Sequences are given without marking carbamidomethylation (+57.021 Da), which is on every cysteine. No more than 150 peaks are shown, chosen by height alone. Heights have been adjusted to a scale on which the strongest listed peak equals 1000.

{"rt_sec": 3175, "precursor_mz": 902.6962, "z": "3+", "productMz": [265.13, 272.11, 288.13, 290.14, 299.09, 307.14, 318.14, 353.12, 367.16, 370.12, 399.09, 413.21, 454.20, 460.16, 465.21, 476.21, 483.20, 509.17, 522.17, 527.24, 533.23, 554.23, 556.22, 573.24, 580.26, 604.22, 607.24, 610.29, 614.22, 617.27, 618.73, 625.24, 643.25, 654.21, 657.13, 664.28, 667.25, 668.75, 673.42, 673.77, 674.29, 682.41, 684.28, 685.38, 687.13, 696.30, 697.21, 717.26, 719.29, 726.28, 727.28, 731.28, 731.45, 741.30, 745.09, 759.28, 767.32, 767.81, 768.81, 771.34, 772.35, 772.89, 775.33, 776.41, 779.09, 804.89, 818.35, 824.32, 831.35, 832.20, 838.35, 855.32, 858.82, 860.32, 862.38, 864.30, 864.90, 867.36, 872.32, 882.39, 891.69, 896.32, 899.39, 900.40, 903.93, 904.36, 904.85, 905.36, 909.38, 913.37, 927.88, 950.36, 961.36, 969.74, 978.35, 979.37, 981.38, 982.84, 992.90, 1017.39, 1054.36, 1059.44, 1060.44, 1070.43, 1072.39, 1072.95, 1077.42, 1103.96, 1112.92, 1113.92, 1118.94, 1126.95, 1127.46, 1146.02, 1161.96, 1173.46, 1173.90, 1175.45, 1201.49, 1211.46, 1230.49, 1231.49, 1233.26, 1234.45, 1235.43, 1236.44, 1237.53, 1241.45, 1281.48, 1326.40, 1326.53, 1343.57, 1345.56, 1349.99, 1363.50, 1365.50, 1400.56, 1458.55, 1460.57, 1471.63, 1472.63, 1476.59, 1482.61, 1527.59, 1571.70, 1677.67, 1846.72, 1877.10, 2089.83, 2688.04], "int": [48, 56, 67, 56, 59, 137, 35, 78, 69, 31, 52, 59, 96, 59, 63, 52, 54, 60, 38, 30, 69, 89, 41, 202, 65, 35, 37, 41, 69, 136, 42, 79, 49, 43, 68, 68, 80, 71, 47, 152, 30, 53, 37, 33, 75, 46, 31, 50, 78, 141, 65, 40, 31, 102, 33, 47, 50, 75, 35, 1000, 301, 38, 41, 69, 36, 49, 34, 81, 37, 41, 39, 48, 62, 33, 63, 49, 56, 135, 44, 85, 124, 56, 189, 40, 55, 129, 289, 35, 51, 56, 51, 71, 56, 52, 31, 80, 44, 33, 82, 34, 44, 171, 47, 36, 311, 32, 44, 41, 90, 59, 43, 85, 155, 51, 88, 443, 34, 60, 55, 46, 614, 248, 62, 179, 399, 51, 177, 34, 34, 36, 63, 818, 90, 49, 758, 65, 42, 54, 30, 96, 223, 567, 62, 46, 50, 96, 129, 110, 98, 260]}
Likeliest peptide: CN[-17.0265]KPAGDECGYQLGNCQPGYFCK
Estimated probability: 70%
Explained peaks:
mz,ion
307.14,y2
318.14,internal-PGY
413.21,internal-QLGN
454.20,y3
483.20,b4
554.23,b5
607.24,y10-NH3²⁺
617.27,y4
625.24,internal-PGYFC
674.29,y5
726.28,b7
727.28,b7 isotope
767.32,b14²⁺
771.34,y6
772.35,y6 isotope
824.32,b15²⁺
855.32,b8
882.39,y7-NH3
899.39,y7
904.36,b16²⁺
1054.36,b10-H2O
1059.44,y8
1060.44,y8 isotope
1072.39,b10
1126.95,b20²⁺
1127.46,b20²⁺ isotope
1173.46,y9
1230.49,y10
1231.49,y10 isotope
1235.43,b11
1236.44,b11 isotope
1326.53,y11-NH3
1343.57,y11
1363.50,b12
1458.55,b13-H2O
1471.63,y12
1476.59,b13
2089.83,b19

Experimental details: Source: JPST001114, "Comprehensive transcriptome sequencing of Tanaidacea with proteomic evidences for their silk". Species: Zeuxo ezoensis. Proteolysis was carried out with trypsin. Data acquired on timsTOF Pro.